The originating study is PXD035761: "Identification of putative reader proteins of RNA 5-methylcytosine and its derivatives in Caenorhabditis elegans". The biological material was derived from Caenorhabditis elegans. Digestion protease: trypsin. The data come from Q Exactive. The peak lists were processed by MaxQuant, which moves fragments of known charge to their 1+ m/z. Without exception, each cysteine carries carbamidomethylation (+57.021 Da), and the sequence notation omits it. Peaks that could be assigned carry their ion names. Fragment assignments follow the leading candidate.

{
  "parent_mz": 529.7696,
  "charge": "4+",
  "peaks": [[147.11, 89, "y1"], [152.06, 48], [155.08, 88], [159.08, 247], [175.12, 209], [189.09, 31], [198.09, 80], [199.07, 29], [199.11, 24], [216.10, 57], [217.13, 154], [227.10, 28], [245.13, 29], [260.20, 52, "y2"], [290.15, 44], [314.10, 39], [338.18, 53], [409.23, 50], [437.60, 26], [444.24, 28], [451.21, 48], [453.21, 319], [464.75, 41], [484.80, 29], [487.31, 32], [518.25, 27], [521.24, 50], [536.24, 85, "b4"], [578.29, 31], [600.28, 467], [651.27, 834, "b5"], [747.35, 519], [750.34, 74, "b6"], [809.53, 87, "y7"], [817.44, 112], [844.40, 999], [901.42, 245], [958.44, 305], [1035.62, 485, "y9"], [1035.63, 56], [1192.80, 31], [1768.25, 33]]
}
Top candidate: RYTDDVDSEPETLHVVLK
Estimated probability: 90%
Molecular formula: C92H146N24O33 | Theoretical neutral mass: 2115.0484 Da | Cleavages seen: 7 of 17 | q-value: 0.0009 | Species: Caenorhabditis elegans | Measured neutral mass: 2115.049 Da | Order taken from the database: R1-D4, D7-E9, P10-E11, T12-V16